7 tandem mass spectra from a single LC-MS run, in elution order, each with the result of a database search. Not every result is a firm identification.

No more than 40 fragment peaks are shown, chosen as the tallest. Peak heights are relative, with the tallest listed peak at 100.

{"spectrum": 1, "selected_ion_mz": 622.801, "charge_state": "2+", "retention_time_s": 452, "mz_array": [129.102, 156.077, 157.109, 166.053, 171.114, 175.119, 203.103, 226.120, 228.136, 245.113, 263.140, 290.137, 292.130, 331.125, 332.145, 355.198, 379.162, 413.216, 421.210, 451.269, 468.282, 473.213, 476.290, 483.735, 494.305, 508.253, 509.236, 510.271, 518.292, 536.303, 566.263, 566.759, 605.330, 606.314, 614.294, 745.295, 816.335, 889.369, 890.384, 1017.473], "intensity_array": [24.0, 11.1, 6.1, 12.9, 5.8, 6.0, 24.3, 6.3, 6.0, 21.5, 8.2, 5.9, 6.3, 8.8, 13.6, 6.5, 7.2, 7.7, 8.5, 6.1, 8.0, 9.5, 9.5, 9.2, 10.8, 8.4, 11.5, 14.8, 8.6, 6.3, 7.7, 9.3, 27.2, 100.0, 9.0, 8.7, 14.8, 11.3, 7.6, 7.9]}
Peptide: LNKDDSVHGIM[Oxidation]
Confidence: high
Mods: oxidation on M11; Elemental formula: C51H85N15O19S; Intensity explained: 17%; Bond coverage: 6 of 10; Peptide ends: one end was not made by the enzyme
Fragment ions:
166.053 y1
228.136 b2
473.213 y4
483.735 b9^2+
509.236 y9^2+
566.263 y10^2+
614.294 precursor-NH3^2+
889.369 y8
1017.473 y9

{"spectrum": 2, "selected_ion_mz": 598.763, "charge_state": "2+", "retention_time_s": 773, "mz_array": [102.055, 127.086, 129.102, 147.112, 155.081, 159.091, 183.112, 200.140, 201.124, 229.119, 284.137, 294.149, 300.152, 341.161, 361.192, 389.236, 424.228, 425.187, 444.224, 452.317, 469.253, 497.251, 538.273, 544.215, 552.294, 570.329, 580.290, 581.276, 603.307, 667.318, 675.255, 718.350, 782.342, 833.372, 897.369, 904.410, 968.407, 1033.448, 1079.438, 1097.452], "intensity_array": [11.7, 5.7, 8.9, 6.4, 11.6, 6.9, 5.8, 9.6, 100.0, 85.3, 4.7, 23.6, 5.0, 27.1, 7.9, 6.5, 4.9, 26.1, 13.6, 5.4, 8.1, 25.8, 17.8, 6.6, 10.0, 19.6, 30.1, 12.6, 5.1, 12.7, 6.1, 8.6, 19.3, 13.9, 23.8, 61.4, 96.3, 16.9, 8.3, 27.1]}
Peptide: VEADDELMM[Oxidation]K
Confidence: fairly high
Mods: oxidation on M9; Elemental formula: C48H81N11O20S2; Intensity explained: 71%; Bond coverage: 9 of 9; Peptide ends: one end was not made by the enzyme
Fragment ions:
102.055 Imm-E
129.102 y1-H2O
147.112 y1
201.124 a2
229.119 b2
294.149 y2
300.152 b3
361.192 y3-CH4SO
425.187 y3
538.273 y4
667.318 y5
782.342 y6
833.372 y7-CH4SO
897.369 y7
904.410 y8-CH4SO
968.407 y8
1033.448 y9-CH4SO
1079.438 y9-H2O
1097.452 y9

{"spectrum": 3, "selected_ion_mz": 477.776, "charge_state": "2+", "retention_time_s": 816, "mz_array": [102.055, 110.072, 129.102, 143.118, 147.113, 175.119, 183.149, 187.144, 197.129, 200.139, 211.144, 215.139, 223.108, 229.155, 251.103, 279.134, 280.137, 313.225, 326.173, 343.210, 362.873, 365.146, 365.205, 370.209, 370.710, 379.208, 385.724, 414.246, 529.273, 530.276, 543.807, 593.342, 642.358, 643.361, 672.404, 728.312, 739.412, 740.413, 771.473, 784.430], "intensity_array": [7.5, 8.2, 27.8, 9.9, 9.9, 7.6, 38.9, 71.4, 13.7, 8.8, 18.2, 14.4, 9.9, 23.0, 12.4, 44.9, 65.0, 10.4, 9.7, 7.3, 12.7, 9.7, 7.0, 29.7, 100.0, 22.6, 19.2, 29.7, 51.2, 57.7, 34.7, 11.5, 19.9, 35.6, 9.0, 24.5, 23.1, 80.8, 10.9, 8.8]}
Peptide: TLPLDAPAR as its M+1 isotope
Confidence: high
Mods: none; Elemental formula: C42H72N12O13; Intensity explained: 54%; Bond coverage: 6 of 8
Fragment ions:
175.119 y1
187.144 a2
197.129 b2-H2O
215.139 b2
326.173 int. PLD
343.210 y3
370.209 y7^2+
370.710 y7^2+ M+1
414.246 y4
529.273 y5
530.276 y5 M+1
642.358 y6
643.361 y6 M+1
739.412 y7
740.413 y7 M+1

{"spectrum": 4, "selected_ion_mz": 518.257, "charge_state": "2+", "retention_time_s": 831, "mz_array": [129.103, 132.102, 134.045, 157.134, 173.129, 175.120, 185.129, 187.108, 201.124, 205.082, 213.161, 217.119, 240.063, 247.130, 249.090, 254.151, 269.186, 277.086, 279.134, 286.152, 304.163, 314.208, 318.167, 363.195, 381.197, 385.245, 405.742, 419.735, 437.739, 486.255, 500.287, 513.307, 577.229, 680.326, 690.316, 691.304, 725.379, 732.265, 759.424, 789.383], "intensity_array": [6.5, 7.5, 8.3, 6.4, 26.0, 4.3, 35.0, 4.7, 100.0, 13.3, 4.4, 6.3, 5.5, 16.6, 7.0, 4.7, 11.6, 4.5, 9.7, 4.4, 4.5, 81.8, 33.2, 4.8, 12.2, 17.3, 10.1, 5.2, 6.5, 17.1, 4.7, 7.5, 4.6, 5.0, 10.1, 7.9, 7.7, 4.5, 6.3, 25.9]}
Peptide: M[Oxidation]EDGKLVID
Confidence: medium
Fragment ions:
134.045 y1
247.130 y2
249.090 a2
277.086 b2
486.255 precursor-CH4SO^2+
577.229 b5
690.316 b6
759.424 y7
789.383 b7

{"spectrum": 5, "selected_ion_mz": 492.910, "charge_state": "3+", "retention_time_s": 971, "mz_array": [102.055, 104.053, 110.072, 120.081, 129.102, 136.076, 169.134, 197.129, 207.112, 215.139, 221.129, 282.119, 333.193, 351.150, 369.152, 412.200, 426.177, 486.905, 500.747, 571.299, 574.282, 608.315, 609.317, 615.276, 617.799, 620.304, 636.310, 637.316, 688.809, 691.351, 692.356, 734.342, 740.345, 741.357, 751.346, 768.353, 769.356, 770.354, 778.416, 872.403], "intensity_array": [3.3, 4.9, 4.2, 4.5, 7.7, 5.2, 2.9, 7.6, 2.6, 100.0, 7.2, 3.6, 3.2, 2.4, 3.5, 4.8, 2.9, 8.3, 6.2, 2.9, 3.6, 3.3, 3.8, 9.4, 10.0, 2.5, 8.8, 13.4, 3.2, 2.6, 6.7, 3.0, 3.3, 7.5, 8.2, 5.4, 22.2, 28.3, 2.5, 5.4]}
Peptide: ELSFKDGETHWK
Confidence: fairly high
Mods: none; Elemental formula: C67H97N17O21; Intensity explained: 48%; Bond coverage: 5 of 11; Peptide ends: one end was not made by the enzyme
Fragment ions:
102.055 a1
110.072 Imm-H
120.081 Imm-F
129.102 y1-H2O
215.139 a2
333.193 y2
412.200 y10^3+
486.905 precursor-H2O^3+
500.747 y8^2+
571.299 y4
574.282 y9^2+
617.799 y10^2+
740.345 y6-NH3

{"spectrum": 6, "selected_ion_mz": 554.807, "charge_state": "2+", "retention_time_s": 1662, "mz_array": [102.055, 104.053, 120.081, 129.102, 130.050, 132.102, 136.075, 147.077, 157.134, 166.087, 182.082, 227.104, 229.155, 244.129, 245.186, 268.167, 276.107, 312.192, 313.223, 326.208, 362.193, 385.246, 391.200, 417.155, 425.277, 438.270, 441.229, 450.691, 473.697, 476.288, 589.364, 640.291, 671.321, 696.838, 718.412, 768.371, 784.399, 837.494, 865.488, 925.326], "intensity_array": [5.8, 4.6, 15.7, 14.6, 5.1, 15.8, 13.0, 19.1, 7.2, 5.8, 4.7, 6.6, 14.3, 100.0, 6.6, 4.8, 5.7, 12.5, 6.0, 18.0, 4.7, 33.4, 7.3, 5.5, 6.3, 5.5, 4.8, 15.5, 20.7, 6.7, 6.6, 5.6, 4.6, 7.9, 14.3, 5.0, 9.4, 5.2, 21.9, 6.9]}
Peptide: KAIYIEFPQ
Confidence: high
Mods: none; Elemental formula: C54H81N11O14; Intensity explained: 47%; Bond coverage: 6 of 8; Peptide ends: one end was not made by the enzyme
Fragment ions:
102.055 Imm-E
120.081 Imm-F
130.050 y1-NH3
136.075 Imm-Y
147.077 y1
227.104 y2-NH3
244.129 y2
313.223 b3
391.200 y3
476.288 b4
589.364 b5
718.412 b6
865.488 b7

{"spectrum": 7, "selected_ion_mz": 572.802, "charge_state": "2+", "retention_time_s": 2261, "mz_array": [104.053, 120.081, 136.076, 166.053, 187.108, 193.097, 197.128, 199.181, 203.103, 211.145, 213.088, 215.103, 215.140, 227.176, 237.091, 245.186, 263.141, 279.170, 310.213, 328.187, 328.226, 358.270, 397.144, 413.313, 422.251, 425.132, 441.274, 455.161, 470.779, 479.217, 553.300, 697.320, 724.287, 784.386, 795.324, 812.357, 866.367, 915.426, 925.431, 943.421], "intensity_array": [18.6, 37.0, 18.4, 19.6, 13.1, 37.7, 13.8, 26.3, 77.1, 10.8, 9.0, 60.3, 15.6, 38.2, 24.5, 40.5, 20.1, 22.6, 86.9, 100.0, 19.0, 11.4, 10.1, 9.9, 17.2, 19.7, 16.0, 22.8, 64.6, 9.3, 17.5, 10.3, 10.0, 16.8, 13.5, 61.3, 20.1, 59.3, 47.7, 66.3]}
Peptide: AGDPLVILEAM[Oxidation]
Confidence: medium
Fragment ions:
104.053 Imm-M
166.053 y1
237.091 y2
479.217 y4
553.300 b6

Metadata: Conditions of this sample: organism: Desulfofundulus kuznetsovii; strain: TPOSR; material: cells; genotype: wild type; treatment: electron donor: butanol; dose: 5 mM; medium: sulfate basal medium with cobalt and vitamin B12; time: mid-exponential phase; setting: 55 °C. Enzymatic digestion was performed using trypsin. Acquisition details: instrument Orbitrap Exploris 480, fragmentation HCD.